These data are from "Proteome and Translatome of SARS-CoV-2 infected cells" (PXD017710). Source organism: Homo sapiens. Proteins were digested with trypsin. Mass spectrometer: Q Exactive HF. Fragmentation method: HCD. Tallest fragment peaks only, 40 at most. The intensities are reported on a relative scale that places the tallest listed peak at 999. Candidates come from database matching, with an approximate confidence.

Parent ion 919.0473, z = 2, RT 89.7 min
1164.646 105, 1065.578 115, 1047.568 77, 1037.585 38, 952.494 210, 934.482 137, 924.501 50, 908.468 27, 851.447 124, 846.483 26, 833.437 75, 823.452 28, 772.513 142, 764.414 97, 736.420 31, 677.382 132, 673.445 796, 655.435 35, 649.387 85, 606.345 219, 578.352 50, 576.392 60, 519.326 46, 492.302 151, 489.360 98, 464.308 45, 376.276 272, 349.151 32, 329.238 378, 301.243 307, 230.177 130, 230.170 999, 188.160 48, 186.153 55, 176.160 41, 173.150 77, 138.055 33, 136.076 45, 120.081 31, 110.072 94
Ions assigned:
136.076	imm(Y)
230.170	intact tag
301.243	a1
329.238	b1
349.151	internal YNA
376.276	y1
464.308	a2
489.360	y2
492.302	b2
576.392	y3
578.352	a3
606.345	b3
649.387	a4
655.435	y4-H2O
673.445	y4
677.382	b4
736.420	a5
764.414	b5
772.513	y5
823.452	a6
833.437	b6-H2O
851.447	b6
924.501	a7
934.482	b7-H2O
952.494	b7
1037.585	a8
1047.568	b8-H2O
1065.578	b8
1164.646	b9
Best candidate: [TMT6plex]-VYNASSTIVPSLK[TMT6plex] - very strong
Molecular formula: C78[13C]8H143N17[15N]2O24
Calculated mass: 1836.0762 Da
Error: +2.1 ppm
Bond coverage: 12 of 12
Observed mass: 1836.080 Da
Residues the ladder does not order: none